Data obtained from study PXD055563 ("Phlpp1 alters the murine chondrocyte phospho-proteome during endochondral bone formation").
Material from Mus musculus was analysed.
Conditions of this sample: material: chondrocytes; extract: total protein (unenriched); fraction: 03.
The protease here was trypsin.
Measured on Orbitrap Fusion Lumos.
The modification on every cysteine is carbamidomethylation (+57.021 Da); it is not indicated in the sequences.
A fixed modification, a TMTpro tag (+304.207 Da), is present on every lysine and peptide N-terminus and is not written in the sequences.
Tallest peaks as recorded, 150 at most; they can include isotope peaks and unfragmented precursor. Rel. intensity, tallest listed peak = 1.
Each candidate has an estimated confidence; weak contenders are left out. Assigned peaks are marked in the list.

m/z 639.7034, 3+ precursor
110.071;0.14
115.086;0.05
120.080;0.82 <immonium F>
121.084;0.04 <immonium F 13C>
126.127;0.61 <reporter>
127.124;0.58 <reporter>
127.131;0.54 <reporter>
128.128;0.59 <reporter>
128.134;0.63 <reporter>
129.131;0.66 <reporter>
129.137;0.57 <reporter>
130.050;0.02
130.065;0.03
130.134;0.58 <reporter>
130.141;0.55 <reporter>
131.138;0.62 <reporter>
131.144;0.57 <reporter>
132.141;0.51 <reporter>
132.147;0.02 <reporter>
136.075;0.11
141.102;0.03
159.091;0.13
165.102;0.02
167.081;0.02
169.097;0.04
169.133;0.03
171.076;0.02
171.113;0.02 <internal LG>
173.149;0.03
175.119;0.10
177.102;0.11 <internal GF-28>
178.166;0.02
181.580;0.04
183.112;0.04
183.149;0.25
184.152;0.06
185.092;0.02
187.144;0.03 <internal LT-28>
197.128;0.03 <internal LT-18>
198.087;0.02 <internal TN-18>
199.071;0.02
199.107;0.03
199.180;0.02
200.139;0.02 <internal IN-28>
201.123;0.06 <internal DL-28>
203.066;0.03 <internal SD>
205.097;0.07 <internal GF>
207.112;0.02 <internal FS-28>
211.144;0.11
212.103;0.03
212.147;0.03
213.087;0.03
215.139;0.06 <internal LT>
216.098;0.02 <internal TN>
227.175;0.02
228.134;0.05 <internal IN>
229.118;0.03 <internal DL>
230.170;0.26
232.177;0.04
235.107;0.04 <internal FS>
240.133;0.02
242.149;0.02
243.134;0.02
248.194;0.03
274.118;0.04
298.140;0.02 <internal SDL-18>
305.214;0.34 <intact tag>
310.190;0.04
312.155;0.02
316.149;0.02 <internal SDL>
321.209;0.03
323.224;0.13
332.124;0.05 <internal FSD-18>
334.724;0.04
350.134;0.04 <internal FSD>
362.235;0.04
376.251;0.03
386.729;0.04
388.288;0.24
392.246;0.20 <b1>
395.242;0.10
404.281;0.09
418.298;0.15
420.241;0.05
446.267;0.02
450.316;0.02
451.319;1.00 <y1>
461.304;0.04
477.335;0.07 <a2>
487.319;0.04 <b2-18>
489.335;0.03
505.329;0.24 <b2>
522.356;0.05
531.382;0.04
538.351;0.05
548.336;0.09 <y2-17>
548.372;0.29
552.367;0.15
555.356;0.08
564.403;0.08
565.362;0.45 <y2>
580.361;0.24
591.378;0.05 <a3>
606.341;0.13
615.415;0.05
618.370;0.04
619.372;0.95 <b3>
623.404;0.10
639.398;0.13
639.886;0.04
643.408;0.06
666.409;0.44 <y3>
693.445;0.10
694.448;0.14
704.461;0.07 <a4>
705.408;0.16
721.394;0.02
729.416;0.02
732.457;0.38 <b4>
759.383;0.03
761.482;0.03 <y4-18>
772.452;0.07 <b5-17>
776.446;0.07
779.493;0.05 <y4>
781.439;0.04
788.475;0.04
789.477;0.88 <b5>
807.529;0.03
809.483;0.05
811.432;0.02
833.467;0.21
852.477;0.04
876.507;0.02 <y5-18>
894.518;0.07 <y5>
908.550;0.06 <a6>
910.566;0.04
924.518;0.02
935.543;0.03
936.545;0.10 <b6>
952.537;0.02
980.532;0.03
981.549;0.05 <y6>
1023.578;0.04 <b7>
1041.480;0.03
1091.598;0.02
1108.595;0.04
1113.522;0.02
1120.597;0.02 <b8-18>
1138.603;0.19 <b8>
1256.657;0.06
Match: SINLGFSDLTNK
Posterior probability: 0.99
Mods: only the fixed ones
Monoisotopic mass: 1916.0864 Da
Share of listed intensity explained: 71%
Backbone bonds with an ion: 11 of 11
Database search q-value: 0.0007
Observed mass: 1916.088 Da